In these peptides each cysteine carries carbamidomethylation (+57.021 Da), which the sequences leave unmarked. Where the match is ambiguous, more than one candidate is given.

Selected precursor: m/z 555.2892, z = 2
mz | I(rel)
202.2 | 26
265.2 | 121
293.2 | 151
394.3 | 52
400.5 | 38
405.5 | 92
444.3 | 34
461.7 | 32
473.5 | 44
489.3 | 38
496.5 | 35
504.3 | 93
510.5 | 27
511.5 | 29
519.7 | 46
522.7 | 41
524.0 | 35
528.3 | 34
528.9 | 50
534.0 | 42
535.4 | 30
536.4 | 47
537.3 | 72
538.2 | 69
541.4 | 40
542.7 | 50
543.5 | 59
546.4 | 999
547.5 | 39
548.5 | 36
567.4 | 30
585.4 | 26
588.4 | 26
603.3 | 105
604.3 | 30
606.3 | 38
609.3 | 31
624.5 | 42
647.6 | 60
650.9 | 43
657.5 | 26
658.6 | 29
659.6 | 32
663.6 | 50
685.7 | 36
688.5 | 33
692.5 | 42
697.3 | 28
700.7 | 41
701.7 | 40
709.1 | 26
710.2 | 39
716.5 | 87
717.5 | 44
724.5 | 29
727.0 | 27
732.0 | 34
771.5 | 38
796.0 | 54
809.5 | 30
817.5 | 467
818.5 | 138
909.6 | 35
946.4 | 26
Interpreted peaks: precursor-H2O^2 at 546.4, y7 at 817.5, b2 at 293.2, y7 M+1 at 818.5, a2 at 265.2, y5 at 603.3, y4 at 504.3, y6 at 716.5, b3 at 394.3, y6 M+1 at 717.5, b4-H2O at 489.3, b5 at 606.3, y5 M+1 at 604.3, b5-H2O at 588.4, y5-H2O at 585.4
Match: YETLVDELK
Assignment confidence: very high, 99%
Formula: C50H80N10O18
Backbone bonds with an ion: 4 of 8
Precursor neutral mass: 1108.564 Da

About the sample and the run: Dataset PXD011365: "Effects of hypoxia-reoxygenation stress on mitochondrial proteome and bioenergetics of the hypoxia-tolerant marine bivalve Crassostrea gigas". The analysed material came from Magallana gigas. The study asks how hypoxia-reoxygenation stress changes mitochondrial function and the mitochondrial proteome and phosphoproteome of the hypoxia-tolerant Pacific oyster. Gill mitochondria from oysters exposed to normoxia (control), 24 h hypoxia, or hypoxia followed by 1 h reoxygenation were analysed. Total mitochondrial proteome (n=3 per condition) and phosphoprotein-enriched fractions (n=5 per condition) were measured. Proteins were digested with trypsin. Low-resolution MS/MS; allow 0.5 m/z on fragment masses.